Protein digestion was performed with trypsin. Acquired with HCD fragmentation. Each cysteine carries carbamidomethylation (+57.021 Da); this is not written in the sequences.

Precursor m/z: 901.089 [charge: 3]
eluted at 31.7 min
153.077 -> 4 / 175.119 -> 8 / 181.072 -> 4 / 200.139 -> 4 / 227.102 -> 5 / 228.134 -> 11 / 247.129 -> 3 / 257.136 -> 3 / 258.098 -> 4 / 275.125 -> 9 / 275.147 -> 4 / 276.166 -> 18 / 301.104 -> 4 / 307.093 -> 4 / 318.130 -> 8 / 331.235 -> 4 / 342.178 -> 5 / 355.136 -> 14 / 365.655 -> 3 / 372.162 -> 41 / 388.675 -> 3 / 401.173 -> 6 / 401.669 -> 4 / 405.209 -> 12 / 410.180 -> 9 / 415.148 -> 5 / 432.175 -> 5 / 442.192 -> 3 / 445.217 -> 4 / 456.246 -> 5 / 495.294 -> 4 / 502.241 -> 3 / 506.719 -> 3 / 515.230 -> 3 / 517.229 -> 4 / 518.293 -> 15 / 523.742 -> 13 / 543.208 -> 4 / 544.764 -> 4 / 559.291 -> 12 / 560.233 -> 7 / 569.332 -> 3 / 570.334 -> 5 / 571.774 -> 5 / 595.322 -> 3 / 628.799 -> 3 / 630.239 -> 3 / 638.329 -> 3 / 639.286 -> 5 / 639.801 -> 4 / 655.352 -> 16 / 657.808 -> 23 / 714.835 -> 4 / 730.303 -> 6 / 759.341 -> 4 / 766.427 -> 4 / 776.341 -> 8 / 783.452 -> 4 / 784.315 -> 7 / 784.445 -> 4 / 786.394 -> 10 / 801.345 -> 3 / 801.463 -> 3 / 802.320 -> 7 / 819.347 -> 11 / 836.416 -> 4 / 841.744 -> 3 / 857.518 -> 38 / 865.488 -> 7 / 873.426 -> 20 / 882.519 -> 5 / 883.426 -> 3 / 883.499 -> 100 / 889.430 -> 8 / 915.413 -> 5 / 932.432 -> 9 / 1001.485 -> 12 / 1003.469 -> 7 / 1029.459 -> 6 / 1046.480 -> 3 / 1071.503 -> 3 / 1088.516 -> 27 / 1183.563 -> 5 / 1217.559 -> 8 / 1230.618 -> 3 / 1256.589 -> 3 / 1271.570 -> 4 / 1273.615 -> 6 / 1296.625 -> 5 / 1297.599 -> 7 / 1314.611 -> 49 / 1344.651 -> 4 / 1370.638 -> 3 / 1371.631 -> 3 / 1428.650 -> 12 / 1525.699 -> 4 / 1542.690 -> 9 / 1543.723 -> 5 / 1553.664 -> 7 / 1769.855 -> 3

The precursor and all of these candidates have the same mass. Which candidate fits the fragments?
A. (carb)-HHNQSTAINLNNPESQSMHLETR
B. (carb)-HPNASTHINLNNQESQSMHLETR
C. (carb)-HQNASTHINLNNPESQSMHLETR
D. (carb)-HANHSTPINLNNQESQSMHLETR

A, sequence (carb)-HHNQSTAINLNNPESQSMHLETR. Matched fragment ions of the b and y series: 26 for A, 12 for B, 24 for C and 12 for D.

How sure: near certain, 99%
Assigned peaks: a1 at 153.08; y1 at 175.12; b1 at 181.07; IN-CO internal at 200.14; PE internal at 227.10; IN internal at 228.13; y2 at 276.17; b2 at 318.13; NLN internal at 342.18; b6-H2O++ at 365.66; b7-H2O++ at 401.17; b7-NH3++ at 401.67; y3 at 405.21; b7++ at 410.18; b3-NH3 at 415.15; b3 at 432.18; PESQ internal at 442.19; b9-NH3++ at 515.23; y4 at 518.29; b9++ at 523.74; b4-NH3 at 543.21; y9++ at 544.76; b4 at 560.23; b10-NH3++ at 571.77; b11-NH3++ at 628.80; b5-NH3 at 630.24; y5-NH3 at 638.33; y5 at 655.35; y11++ at 657.81; y12++ at 714.84; b6-H2O at 730.30; y6 at 786.39; b7-H2O at 801.35; b7-NH3 at 802.32; b7 at 819.35; y7 at 873.43; b8-NH3 at 915.41; b8 at 932.43; y8 at 1001.49; b9-NH3 at 1029.46; b9 at 1046.48; y9 at 1088.52; y21-H2O++ at 1183.56; y10 at 1217.56; b11-NH3 at 1256.59; b11 at 1273.62; y11-NH3 at 1297.60; y11 at 1314.61; y12 at 1428.65; y13 at 1542.69